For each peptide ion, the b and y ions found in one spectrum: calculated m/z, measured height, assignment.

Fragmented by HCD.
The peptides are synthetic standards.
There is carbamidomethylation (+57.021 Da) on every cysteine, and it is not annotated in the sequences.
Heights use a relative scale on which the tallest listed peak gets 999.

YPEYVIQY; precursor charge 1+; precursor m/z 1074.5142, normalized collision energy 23
261.123: 30 (b2)
310.140: 50 (y2)
390.166: 140 (b3)
423.224: 60 (y3)
522.292: 40 (y4)
553.229: 220 (b4)
652.298: 819 (b5)
685.356: 70 (y5)
765.382: 999 (b6)
893.440: 979 (b7)
911.451: 90 (y7)

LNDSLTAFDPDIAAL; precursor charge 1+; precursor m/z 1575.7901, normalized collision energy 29
228.134: 60 (b2)
343.161: 150 (b3)
387.260: 40 (y4)
430.193: 260 (b4)
543.277: 230 (b5)
599.340: 999 (y6)
644.325: 250 (b6)
714.367: 150 (y7)
715.362: 390 (b7)
861.435: 90 (y8)
862.430: 250 (b8)
932.472: 70 (y9)
977.457: 709 (b9)
1033.520: 90 (y10)
1189.537: 130 (b11)
1302.621: 260 (b12)
1373.658: 190 (b13)
1444.695: 100 (b14)

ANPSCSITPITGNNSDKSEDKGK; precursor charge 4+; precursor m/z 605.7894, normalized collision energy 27
147.113: 10 (y1)
186.087: 220 (b2)
204.134: 10 (y2)
332.229: 40 (y3)
460.551: 10 (y13^3)
530.203: 10 (b5)
530.597: 569 (y15^3)
564.280: 140 (y16^3)
611.289: 20 (y11^2)
617.235: 60 (b6)
639.800: 90 (y12^2)
663.331: 10 (y6)
684.328: 10 (y19^3)
690.323: 400 (y13^2)
730.319: 80 (b7)
739.674: 70 (b21^3)
745.690: 500 (y21^3)
746.866: 120 (y14^2)
791.426: 20 (y7)
795.392: 999 (y15^2)
831.367: 50 (b8)
845.916: 230 (y16^2)
902.458: 10 (y17^2)
945.974: 20 (y18^2)
1025.989: 20 (y19^2)
1069.505: 10 (y20^2)

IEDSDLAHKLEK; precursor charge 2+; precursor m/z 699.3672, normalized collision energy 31
147.113: 280 (y1)
243.134: 739 (b2)
276.155: 240 (y2)
358.161: 290 (b3)
389.239: 250 (y3)
419.761: 80 (y7^2)
445.193: 40 (b4)
477.274: 20 (y8^2)
505.251: 40 (b9^2)
517.334: 300 (y4)
520.790: 310 (y9^2)
560.220: 230 (b5)
561.793: 20 (b10^2)
578.304: 639 (y10^2)
626.314: 160 (b11^2)
642.825: 869 (y11^2)
654.393: 480 (y5)
673.304: 40 (b6)
725.430: 529 (y6)
744.341: 40 (b7)
838.515: 360 (y7)
881.400: 140 (b8)
953.541: 240 (y8)
1009.495: 380 (b9)
1040.573: 380 (y9)
1122.579: 120 (b10)
1155.600: 999 (y10)
1251.622: 190 (b11)
1284.643: 280 (y11)

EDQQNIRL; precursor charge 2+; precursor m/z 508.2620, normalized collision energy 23
132.102: 90 (y1)
245.077: 90 (b2)
288.203: 999 (y2)
322.198: 30 (y5^2)
373.135: 70 (b3)
386.227: 270 (y6^2)
401.287: 370 (y3)
442.715: 110 (b7^2)
443.741: 70 (y7^2)
501.194: 40 (b4)
515.330: 769 (y4)
615.237: 40 (b5)
643.389: 549 (y5)
728.321: 50 (b6)
771.447: 170 (y6)
886.474: 30 (y7)

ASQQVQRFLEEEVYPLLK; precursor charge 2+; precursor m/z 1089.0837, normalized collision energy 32
147.113: 90 (y1)
260.197: 270 (y2)
415.194: 30 (b4)
470.334: 999 (y4)
514.262: 40 (b5)
529.791: 20 (b9^2)
594.312: 60 (b10^2)
633.397: 230 (y5)
658.833: 160 (b11^2)
723.355: 420 (b12^2)
732.465: 70 (y6)
772.889: 150 (b13^2)
798.422: 60 (b7)
854.420: 60 (b14^2)
861.508: 50 (y7)
902.947: 60 (b15^2)
945.490: 20 (b8)
990.551: 40 (y8)
1016.031: 20 (b17^2)
1058.574: 90 (b9)
1119.593: 10 (y9)
1187.617: 100 (b10)
1316.659: 60 (b11)
1445.702: 110 (b12)
1544.770: 150 (b13)
1707.834: 200 (b14)

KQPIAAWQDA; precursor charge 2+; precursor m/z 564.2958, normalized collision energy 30
205.082: 579 (y2)
257.161: 190 (b2)
333.140: 280 (y3)
354.214: 50 (b3)
398.229: 140 (b7^2)
462.259: 50 (b8^2)
467.298: 220 (b4)
519.220: 130 (y4)
519.772: 50 (b9^2)
538.335: 240 (b5)
609.372: 999 (b6)
661.294: 50 (y6)
795.451: 460 (b7)
871.431: 150 (y8)
923.510: 230 (b8)

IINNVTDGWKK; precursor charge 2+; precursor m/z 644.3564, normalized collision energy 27
147.113: 120 (y1)
227.175: 420 (b2)
275.208: 80 (y2)
341.218: 120 (b3)
455.261: 110 (b4)
461.287: 20 (y3)
474.251: 30 (y8^2)
518.309: 210 (y4)
531.272: 639 (y9^2)
554.330: 130 (b5)
587.814: 390 (y10^2)
633.336: 90 (y5)
655.377: 20 (b6)
734.383: 500 (y6)
770.404: 40 (b7)
833.452: 180 (y7)
947.495: 260 (y8)
1013.505: 40 (b9)
1061.537: 999 (y9)
1141.600: 30 (b10)
1174.621: 60 (y10)

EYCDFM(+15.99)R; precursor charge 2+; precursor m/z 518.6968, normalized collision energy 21
175.119: 180 (y1)
293.113: 140 (b2)
322.154: 250 (y2)
372.644: 949 (y5^2)
453.144: 40 (b3)
454.175: 110 (y6^2)
469.223: 390 (y3)
584.250: 999 (y4)
744.280: 679 (y5)
907.344: 10 (y6)

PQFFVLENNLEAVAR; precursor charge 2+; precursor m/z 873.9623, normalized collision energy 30
175.119: 80 (y1)
226.119: 999 (b2)
246.156: 110 (y2)
345.224: 50 (y3)
373.187: 559 (b3)
416.262: 140 (y4)
520.255: 350 (b4)
545.304: 80 (y5)
619.324: 200 (b5)
658.388: 60 (y6)
732.408: 70 (b6)
772.431: 100 (y7)
861.451: 40 (b7)
886.474: 300 (y8)
975.493: 20 (b8)
1015.517: 450 (y9)
1128.601: 729 (y10)
1227.669: 340 (y11)
1374.738: 300 (y12)
1521.806: 350 (y13)
1649.865: 10 (y14)